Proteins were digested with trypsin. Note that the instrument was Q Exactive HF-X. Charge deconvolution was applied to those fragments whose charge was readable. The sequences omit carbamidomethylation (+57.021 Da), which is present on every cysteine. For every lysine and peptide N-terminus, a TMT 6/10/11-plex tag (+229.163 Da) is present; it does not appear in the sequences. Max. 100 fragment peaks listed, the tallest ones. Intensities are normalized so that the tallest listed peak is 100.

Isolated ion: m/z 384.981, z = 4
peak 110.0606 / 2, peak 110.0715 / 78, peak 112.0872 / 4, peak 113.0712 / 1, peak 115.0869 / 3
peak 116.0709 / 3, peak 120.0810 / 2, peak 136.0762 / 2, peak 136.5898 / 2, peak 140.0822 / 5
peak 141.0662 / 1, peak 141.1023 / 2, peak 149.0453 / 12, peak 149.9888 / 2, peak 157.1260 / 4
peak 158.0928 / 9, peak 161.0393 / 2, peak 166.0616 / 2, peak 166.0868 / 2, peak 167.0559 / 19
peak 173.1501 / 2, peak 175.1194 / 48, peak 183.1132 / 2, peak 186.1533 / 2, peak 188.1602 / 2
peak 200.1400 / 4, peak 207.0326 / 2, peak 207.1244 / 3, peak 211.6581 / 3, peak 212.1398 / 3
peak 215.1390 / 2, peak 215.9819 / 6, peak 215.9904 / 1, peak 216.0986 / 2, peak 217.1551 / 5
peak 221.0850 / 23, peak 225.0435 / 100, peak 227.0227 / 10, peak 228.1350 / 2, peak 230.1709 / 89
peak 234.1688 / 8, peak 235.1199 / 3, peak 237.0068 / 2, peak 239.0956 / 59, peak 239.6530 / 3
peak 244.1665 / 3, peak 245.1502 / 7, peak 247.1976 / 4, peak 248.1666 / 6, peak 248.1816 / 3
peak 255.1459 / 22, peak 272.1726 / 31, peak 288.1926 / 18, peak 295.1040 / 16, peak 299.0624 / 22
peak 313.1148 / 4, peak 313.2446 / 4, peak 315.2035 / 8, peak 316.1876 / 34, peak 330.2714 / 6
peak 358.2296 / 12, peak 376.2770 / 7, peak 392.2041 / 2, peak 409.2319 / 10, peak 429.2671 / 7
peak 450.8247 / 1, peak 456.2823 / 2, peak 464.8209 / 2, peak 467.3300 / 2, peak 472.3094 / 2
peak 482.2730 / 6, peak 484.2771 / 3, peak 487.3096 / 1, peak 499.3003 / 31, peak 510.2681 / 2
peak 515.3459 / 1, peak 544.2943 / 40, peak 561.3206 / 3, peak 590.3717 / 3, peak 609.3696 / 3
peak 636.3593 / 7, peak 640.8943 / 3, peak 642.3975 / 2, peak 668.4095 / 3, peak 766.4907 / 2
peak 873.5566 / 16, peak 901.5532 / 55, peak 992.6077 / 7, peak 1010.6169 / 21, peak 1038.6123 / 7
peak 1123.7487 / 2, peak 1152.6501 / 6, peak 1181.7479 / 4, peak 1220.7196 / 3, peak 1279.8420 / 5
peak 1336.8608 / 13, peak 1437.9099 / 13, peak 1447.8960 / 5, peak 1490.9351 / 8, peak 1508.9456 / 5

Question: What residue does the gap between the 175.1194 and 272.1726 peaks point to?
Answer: Subtraction gives 97.0532, which matches the residue mass of proline (P) (97.0528).

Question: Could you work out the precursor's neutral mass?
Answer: The neutral mass is 1535.895 Da, from (m/z − 1.00728) × 4.

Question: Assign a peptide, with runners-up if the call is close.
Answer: {"QADKHNIPR": "very high"}

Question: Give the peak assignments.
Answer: 110.0715 is imm. H; 112.0872 is imm. R-NH3; 136.5898 is y2^2+; 158.0928 is y1-NH3; 175.1194 is y1; 230.1709 is cleaved tag; 255.1459 is y2-NH3; 272.1726 is y2; 358.2296 is b1; 429.2671 is b2; 482.2730 is y4-NH3; 499.3003 is y4; 544.2943 is b3; 609.3696 is internal KHN; 636.3593 is y5; 873.5566 is a4; 901.5532 is b4; 1010.6169 is a5; 1038.6123 is b5; 1152.6501 is b6

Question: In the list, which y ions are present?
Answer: y1, y2, y4 and y5.

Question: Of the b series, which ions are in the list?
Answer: b1, b2, b3, b4, b5 and b6.